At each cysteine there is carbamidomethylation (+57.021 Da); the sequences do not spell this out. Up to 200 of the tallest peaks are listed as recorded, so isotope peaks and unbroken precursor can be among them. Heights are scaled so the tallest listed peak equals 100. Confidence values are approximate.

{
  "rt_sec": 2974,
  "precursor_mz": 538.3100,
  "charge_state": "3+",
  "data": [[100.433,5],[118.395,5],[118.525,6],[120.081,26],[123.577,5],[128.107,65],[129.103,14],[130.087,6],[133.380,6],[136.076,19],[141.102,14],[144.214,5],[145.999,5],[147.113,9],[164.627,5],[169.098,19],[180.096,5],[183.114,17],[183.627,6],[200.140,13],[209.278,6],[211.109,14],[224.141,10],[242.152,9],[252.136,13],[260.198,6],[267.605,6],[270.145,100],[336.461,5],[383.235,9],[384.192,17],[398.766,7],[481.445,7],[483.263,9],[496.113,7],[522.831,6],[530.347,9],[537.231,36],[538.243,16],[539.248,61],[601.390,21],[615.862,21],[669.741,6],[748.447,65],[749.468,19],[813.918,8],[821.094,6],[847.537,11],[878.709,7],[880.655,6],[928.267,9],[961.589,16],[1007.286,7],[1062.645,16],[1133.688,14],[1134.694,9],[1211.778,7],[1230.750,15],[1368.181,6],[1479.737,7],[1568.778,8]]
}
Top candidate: [Acetyl]-LNIPATNVFANRLK
Probability: 90%
Modified residues: acetylation on the N-terminus
Precursor error: -0.9 ppm
Intensity explained: 47%
Bond coverage: 6 of 13
Taxon: Homo sapiens
Measured neutral mass: 1611.908 Da
Order taken from the database: L1-N2, P4-V8, F9-A10, N11-R12
Fragment ions:
- 147.11: y1
- 260.20: y2
- 530.35: y4
- 748.45: y6
- 615.86: y11 2+
- 270.15: b2
- 383.24: b3
- 129.10: y1-H2O
- 130.09: y1-NH3
- 200.14: y3-NH3 2+
- 252.14: b2-H2O
- 128.11: a1
- 242.15: a2
- 141.10: internal PA-CO
- 169.10: internal PA
- 384.19: internal PATN
- 120.08: Imm-F

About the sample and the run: The sample under study is from Homo sapiens. enzyme=trypsin. How were the ions fragmented? By HCD.